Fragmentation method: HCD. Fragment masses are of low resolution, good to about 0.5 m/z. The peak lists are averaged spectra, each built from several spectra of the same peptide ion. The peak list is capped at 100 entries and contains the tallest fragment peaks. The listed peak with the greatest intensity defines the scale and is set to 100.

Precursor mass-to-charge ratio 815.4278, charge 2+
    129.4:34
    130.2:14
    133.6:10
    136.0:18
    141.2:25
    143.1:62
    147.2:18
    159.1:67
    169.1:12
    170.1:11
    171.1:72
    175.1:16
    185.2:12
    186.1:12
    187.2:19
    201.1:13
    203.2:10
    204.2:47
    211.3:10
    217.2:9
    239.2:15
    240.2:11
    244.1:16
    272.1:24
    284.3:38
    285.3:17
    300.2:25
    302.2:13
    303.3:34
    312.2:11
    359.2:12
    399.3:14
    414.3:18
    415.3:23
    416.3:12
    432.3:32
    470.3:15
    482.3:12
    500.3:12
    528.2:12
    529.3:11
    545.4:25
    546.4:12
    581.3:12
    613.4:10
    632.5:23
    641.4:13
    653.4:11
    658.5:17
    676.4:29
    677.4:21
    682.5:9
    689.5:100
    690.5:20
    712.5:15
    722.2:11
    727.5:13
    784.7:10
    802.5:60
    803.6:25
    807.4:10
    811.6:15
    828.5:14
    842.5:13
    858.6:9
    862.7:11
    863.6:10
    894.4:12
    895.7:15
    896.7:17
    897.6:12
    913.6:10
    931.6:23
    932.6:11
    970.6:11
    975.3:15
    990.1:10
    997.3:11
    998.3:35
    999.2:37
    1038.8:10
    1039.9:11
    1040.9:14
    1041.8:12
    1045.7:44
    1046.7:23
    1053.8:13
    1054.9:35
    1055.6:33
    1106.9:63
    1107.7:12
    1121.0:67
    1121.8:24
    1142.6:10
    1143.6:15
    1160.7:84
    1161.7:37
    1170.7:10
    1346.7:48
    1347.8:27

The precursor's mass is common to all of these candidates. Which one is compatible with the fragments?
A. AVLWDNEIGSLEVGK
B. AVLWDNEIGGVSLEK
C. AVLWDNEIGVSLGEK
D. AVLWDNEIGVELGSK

Candidate A. b and y ions matched to peaks: 17 for A, 14 for B, 13 for C and 13 for D.

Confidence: very strong, 99%
Marked peaks: 143.1 (a2); 147.2 (y1); 159.1 (Imm-W); 171.1 (b2); 187.2 (y2-NH3); 204.2 (y2); 284.3 (b3); 303.3 (y3); 414.3 (y4-H2O); 415.3 (y4-NH3); 432.3 (y4); 470.3 (b4); 545.4 (y5); 546.4 (y5 isotope); 632.5 (y6); 689.5 (y7); 690.5 (y7 isotope); 802.5 (y8); 803.6 (y8 isotope); 828.5 (b7); 931.6 (y9); 932.6 (y9 isotope); 970.6 (a9); 1045.7 (y10); 1046.7 (y10 isotope); 1142.6 (y11-H2O); 1143.6 (y11-NH3); 1160.7 (y11); 1161.7 (y11 isotope); 1170.7 (a11); 1346.7 (y12); 1347.8 (y12 isotope)